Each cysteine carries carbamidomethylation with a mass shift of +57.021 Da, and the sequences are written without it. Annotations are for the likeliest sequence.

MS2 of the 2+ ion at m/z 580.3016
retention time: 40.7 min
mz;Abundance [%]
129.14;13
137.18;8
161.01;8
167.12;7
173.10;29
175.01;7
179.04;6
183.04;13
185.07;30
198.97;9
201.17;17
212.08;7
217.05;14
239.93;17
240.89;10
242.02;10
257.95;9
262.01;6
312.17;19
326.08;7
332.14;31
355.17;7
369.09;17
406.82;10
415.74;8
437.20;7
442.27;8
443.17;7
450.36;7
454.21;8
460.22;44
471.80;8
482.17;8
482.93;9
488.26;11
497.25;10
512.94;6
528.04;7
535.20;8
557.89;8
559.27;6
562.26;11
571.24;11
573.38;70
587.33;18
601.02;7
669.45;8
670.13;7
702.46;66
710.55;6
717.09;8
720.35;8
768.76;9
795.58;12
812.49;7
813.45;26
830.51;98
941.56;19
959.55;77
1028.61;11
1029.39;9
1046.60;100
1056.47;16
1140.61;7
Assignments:
- 185.07: y1
- 332.14: y2
- 460.22: y3
- 573.38: y4
- 702.46: y5
- 830.51: y6
- 415.74: y6^2
- 959.55: y7
- 1046.60: y8
- 201.17: b2
- 587.33: b5
- 167.12: y1-H2O
- 442.27: y3-H2O
- 812.49: y6-H2O
- 813.45: y6-NH3
- 941.56: y7-H2O
- 1028.61: y8-H2O
- 312.17: b3-H2O
- 173.10: a2
- 559.27: a5
- 571.24: parent-H2O^2
Hits:
1. LSEQELQFR(+10.01) (prob. 99%)
Modified residues: a heavy SILAC label on R9; Formula: C44[13C]6H80N10[15N]4O17; Monoisotopic mass: 1158.5909 Da; Precursor mass error: -1.9 ppm; Explained intensity: 64%; Cleavages seen: 8 of 8; Source protein: MICOS complex subunit MIC60 (IMMT, Q16891); Species: Homo sapiens; Stretches of unproven order: none

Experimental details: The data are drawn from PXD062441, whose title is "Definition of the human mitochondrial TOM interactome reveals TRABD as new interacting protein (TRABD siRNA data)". The sample was sourced from Homo sapiens. Sample conditions: strain: HEK293 Flp-In T-REx; material: whole cell lysate; medium: SILAC DMEM high glucose with 10% dialyzed FBS; time: 72 h after siRNA transfection; silac mix: TRABD siRNA versus non-targeting siRNA. Protease used: trypsin. Precursors were fragmented using HCD; instrument: Orbitrap Ascend. Fragment m/z values are accurate only to about 0.5.